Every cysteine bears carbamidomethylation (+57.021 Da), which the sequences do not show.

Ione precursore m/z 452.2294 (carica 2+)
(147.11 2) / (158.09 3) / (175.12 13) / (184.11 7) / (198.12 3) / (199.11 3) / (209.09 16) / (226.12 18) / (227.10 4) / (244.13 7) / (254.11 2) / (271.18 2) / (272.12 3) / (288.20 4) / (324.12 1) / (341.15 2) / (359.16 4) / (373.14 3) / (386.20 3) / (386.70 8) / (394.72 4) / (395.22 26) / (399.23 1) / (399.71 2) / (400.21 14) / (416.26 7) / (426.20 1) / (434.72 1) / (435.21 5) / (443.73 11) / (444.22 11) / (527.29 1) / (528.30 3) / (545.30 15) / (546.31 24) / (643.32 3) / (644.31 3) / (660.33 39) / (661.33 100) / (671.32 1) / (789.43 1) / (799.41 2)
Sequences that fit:
- DKDEQIR: 99%
Modified residues: none
Theoretical neutral mass: 902.4458 Da
Precursor error: -1.7 ppm
Matched intensity: 34%
Bonds covered: 6 of 6
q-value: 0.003
Species: Homo sapiens
Cleavage: one end was not made by the enzyme
Marked peaks: y(1) (175.12), y(2) (288.20), y(3) (416.26), y(4) (545.30), y(5) (660.33), y(6) 2+ (394.72), b(2) (244.13), b(3) (359.16), y(1)-NH3 (158.09), y(2)-NH3 (271.18), y(3)-NH3 (399.23), y(4)-H2O (527.29), y(6)-NH3 2+ (386.20), b(2)-H2O (226.12), b(2)-NH3 (227.10), b(3)-H2O (341.15), int DEQ (373.14)

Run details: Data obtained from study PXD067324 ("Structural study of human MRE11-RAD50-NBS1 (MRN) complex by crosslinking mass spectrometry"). Sample: Homo sapiens. Crosslinking mass spectrometry of purified recombinant human MRE11-RAD50-NBS1 (MRN) complex bound to DNA in the presence of ATM, to support cryo-EM structural models of DNA end sensing. One crosslinked gel sample was injected twice with two stepped collision energy settings. Sample conditions: material: purified recombinant MRN complex with ATM and DNA; strain: Expi293F (expression host); treatment: BS3 crosslinking with 80 bp dsDNA, ATP and ATM; extract: in-gel trypsin digest. Proteolysis was carried out with trypsin. The peptides were measured on Orbitrap Exploris 480. These are deconvoluted peaks, so an ion of higher charge, the precursor included, can appear at its 1+ m/z.